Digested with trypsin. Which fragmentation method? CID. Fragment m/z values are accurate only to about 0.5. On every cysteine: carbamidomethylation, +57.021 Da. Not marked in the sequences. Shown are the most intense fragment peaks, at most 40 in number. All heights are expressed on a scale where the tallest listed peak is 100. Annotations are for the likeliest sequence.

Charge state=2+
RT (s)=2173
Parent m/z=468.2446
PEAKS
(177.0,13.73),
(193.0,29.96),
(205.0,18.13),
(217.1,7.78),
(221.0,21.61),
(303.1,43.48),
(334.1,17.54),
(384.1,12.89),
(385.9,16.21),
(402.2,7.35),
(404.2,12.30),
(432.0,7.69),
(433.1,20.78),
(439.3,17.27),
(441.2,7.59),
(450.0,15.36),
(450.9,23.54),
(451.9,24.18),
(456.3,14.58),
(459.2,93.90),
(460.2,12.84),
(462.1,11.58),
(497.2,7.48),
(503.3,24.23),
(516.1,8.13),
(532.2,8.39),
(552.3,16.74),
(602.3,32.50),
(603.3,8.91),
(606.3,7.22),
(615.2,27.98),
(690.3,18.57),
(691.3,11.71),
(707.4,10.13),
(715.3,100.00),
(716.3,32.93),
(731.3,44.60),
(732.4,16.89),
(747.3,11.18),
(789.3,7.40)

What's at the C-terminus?
K (lysine).

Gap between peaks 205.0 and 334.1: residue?
The spacing of 129.1 matches glutamate (E), whose residue mass is 129.0.

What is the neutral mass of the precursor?
Neutral mass: 934.475 Da; formula: (m/z − 1.00728) × 2.

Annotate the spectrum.
404.2 = y4 | 503.3 = y5 | 602.3 = y6 | 731.3 = y7 | 205.0 = b2 | 334.1 = b3 | 433.1 = b4 | 532.2 = b5 | 789.3 = b8 | 177.0 = a2 | 690.3 = a7 | 459.2 = parent-H2O(2+) | 603.3 = y6 iso1 | 732.4 = y7 iso1

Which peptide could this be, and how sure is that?
GFEVVDAAK
Reliability: near certain
Alternatives: none

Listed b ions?
b2, b3, b4, b5 and b8.

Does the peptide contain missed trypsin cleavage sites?
Zero.